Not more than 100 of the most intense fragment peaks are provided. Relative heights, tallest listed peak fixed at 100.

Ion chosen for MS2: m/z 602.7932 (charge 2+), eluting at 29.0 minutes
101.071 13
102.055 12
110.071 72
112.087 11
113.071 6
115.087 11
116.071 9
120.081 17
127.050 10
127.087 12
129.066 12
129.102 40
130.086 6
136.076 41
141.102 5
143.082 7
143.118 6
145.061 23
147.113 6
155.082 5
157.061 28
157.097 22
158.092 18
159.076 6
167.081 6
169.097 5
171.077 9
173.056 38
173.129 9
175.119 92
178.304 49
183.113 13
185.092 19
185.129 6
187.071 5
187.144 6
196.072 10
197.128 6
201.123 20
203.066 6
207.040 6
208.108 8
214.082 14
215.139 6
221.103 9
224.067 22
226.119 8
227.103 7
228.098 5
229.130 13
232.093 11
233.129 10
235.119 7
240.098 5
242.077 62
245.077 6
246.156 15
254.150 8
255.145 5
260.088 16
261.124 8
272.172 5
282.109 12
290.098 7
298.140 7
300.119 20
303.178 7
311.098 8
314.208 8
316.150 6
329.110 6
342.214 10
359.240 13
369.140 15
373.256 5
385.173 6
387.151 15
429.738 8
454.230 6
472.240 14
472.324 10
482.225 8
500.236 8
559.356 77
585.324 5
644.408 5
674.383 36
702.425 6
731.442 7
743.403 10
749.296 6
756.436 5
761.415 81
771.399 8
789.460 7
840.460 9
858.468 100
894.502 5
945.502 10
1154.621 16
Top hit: DGSSPSDSLLAR
Confidence in the match: almost certain
PTMs: none; Monoisotopic mass: 1203.5731 Da; Precursor mass error: -1.1 ppm; Source protein: Uncharacterized protein (O3P69_007592, A0AAW0V0L1); Taxon: Scylla paramamosain; Residues the ladder does not order: D1-G2
Interpreted peaks: 175.119 is y1; 246.156 is y2; 359.240 is y3; 472.324 is y4; 559.356 is y5; 674.383 is y6; 761.415 is y7; 858.468 is y8; 429.738 is y8 2+; 945.502 is y9; 173.056 is b2; 260.088 is b3; 158.092 is y1-NH3; 229.130 is y2-NH3; 342.214 is y3-NH3; 743.403 is y7-H2O; 840.460 is y8-H2O; 242.077 is b3-H2O; 329.110 is b4-H2O; 145.061 is a2; 232.093 is a3; 157.097 is internal SP-CO; 167.081 is internal SP-H2O; 173.129 is internal SL-CO; 183.113 is internal SL-H2O; 185.092 is internal SP; 185.129 is internal LA; 201.123 is internal SL; 203.066 is internal SD; 282.109 is internal PSD-H2O; 290.098 is internal SDS; 298.140 is internal DSL-H2O; 300.119 is internal PSD; 314.208 is internal SLL; 316.150 is internal DSL; 387.151 is internal SPSD; 500.236 is internal PSDSL; 112.087 is Imm-R-NH3

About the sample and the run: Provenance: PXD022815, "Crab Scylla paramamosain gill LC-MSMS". Sample organism: Scylla paramamosain. Protease: trypsin. Acquisition: HCD on Orbitrap Fusion Lumos.